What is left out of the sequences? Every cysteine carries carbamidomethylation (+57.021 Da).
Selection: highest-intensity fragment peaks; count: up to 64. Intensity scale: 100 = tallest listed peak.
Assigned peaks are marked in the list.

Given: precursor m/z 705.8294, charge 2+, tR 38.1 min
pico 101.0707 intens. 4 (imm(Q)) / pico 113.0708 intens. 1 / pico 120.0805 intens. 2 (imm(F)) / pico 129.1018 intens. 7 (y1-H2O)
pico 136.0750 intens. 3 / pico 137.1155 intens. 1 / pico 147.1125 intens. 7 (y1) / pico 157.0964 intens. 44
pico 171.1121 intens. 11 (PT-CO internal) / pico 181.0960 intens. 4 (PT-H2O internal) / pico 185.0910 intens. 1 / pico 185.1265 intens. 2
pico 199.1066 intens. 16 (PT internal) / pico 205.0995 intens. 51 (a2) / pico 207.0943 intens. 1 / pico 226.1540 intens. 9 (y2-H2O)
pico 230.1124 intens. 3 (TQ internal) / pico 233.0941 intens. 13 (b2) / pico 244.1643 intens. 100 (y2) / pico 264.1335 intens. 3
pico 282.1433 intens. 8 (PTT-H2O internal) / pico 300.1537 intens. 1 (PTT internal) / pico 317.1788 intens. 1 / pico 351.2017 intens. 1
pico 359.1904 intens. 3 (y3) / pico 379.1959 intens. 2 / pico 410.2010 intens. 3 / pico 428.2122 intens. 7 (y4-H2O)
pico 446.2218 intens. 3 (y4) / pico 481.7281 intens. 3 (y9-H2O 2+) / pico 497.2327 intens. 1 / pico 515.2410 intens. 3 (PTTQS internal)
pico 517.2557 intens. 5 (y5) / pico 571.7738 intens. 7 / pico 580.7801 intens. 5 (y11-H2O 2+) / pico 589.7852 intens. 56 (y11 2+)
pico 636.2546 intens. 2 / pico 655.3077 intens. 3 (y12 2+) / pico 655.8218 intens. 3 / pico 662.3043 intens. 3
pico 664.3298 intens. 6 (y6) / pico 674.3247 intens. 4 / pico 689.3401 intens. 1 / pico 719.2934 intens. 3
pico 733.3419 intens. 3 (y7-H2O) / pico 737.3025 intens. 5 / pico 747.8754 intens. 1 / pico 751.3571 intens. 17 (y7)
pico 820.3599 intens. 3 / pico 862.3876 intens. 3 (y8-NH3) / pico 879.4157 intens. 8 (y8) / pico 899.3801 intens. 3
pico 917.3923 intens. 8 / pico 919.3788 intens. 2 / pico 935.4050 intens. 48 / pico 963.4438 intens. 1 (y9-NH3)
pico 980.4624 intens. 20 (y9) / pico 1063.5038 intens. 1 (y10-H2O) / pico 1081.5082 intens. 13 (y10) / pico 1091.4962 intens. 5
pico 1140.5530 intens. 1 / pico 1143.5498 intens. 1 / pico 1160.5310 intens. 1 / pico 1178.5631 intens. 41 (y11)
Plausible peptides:
1) TMPTTQSFASDPK (secure)
PTMs: none
Precursor mass error: -3.8 ppm
Backbone bonds with an ion: 12 of 12
Protein: Activated CDC42 kinase 1 (TNK2, Q07912)
Position in protein: 814-826
Neutral mass: 1409.644 Da
Order taken from the database: none

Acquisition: Sample organism: Homo sapiens. Conditions of this sample: extract: whole proteome; method: triplex SILAC (light/medium/heavy), basic reversed-phase fractionation, Q Exactive; silac mix: light lenalidomide 1 uM, medium lenalidomide 10 uM, heavy DMSO; fraction: 19. The peptides come from proteins digested with trypsin. Which fragmentation method? HCD.